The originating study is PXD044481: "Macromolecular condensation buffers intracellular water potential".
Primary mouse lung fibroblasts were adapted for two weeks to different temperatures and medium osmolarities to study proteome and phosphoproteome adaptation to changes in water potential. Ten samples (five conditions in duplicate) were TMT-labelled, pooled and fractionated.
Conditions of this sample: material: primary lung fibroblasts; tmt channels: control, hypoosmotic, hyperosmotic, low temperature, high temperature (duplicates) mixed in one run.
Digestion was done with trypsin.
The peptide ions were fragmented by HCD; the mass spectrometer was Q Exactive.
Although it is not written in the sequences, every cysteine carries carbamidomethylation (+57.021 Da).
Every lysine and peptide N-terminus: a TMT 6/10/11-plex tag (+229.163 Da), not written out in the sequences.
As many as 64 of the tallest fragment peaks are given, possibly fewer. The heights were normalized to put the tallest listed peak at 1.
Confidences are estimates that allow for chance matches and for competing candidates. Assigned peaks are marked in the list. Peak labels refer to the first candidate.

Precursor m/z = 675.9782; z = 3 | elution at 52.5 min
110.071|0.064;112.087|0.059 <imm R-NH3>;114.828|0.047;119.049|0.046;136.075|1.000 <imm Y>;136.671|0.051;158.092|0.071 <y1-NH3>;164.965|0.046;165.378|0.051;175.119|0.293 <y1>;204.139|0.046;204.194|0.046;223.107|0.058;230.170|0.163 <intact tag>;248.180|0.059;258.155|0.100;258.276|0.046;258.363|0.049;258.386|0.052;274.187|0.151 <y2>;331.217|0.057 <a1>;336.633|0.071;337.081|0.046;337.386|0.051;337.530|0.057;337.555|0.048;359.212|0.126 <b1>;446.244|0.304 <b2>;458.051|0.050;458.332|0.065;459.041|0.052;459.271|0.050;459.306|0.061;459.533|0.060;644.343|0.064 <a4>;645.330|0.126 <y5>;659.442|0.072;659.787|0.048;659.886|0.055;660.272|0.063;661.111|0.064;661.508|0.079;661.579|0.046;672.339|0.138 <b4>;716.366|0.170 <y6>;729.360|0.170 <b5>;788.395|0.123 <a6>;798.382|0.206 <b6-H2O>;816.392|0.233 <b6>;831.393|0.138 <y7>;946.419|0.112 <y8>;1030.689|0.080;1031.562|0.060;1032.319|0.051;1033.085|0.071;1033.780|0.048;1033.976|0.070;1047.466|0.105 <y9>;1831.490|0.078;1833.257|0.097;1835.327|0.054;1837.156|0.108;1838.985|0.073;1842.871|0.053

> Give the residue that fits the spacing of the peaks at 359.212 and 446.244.
A gap of 87.032 fits serine (S), residue mass 87.032.

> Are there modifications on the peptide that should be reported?
No, none to report.

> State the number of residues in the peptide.
Its length is 16 residues.

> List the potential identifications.
* ESPEGSYTDDANQEVR (firm, 99%)

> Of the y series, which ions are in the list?
y1, y2, y5, y6, y7, y8 and y9.

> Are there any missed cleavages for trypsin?
There are none.

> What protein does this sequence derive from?
Formin-binding protein 1-like (Fnbp1l, Q8K012), residues 500 to 515.